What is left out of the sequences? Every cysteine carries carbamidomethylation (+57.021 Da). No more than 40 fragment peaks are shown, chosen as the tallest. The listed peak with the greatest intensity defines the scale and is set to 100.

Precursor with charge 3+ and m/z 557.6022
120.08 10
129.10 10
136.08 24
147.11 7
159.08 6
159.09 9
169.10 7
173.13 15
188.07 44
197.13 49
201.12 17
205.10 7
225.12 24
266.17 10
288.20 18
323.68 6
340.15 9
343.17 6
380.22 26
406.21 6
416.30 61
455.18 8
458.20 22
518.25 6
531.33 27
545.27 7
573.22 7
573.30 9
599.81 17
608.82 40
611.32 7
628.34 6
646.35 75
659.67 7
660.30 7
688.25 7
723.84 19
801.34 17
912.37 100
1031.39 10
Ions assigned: 147.11 y1; 416.30 y3; 531.33 y4; 266.17 y4++; 646.35 y5; 323.68 y5++; 380.22 y6++; 573.30 y9++; 608.82 y10++; 723.84 y12++; 225.12 b2; 340.15 b3; 455.18 b4; 912.37 b8; 129.10 y1-H2O; 628.34 y5-H2O; 599.81 y10-H2O++; 197.13 a2; 343.17 int(DAR); 458.20 int(DDAR)
Suggested sequence: [Gln->pyro-Glu]-QLDDARDDIDDLRK [confident]
PTMs: cyclisation to pyroglutamate on the N-terminus
Theoretical neutral mass: 1669.7907 Da
Bonds covered: 9 of 13
Neutral mass: 1669.785 Da

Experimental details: The digest was prepared with trypsin. Measured on Q Exactive (HCD).